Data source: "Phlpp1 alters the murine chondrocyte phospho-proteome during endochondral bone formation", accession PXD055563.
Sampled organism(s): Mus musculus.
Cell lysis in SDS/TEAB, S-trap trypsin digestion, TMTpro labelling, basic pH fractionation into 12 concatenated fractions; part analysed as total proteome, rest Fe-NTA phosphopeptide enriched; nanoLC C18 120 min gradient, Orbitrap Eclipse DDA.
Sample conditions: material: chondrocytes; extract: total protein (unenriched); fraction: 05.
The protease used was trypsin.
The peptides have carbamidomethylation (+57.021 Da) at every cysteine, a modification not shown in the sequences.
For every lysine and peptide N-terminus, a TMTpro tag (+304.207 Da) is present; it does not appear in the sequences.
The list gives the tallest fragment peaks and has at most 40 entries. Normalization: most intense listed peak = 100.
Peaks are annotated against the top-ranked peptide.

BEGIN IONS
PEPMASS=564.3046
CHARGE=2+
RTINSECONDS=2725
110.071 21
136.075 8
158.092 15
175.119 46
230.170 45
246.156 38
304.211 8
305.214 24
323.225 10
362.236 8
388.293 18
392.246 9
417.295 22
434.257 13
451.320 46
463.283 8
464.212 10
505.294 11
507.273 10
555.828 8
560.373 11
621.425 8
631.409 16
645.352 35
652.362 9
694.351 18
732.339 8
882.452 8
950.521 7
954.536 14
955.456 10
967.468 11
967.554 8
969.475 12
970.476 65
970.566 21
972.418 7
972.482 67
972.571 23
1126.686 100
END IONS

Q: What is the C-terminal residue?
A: Arginine (R)

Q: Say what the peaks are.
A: y1 = 175.119, y2 = 246.156, y6 = 694.351, b1 = 434.257, b2 = 505.294, b3 = 652.362, b5 = 882.452, y1-NH3 = 158.092, tag ion = 305.214

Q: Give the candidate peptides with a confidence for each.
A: {"EAFTEAR": "98%"}